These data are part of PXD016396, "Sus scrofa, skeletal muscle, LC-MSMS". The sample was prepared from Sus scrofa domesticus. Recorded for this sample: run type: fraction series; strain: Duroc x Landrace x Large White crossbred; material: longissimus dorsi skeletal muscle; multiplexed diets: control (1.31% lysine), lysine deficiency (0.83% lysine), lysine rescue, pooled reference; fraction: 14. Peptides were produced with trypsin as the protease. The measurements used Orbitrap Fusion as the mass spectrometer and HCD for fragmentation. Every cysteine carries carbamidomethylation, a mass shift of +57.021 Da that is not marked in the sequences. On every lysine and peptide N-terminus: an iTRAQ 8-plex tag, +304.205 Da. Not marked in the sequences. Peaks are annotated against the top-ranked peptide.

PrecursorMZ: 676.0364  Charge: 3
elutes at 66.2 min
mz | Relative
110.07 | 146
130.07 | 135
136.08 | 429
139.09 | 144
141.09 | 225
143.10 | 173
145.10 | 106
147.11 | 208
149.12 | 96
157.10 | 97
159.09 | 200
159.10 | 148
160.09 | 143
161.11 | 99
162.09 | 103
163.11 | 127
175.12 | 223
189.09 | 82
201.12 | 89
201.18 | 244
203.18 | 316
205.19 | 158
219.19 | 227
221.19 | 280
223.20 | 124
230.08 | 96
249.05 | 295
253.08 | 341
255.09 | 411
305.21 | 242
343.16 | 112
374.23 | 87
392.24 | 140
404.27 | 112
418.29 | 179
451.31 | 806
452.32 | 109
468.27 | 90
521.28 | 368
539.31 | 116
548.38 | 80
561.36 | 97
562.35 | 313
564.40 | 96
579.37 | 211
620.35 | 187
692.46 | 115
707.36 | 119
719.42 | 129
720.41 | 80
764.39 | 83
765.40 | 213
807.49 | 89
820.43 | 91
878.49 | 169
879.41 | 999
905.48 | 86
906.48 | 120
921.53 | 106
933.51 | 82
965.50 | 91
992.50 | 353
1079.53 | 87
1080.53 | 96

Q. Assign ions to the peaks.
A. {"y1 +K": 451.31, "y2 +Q": 579.37, "y3 +L": 692.46, "y4 +D": 807.49, "y5 +N": 921.53, "b1 +S": 392.24, "b2 +E": 521.28, "b3 +W": 707.36, "b4 +G": 764.39, "b5 +D": 879.41, "b6 +L": 992.50, "y2-H2O": 561.36, "y2-NH3": 562.35, "internal LND": 343.16, "imm. W": 159.09}

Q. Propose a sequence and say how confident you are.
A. SEWGDLLNDLQK
Est. probability: 99%

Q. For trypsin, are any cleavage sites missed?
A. None present.

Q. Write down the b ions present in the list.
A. b1, b2, b3, b4, b5 and b6.

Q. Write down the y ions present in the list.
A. y1, y2, y3, y4 and y5.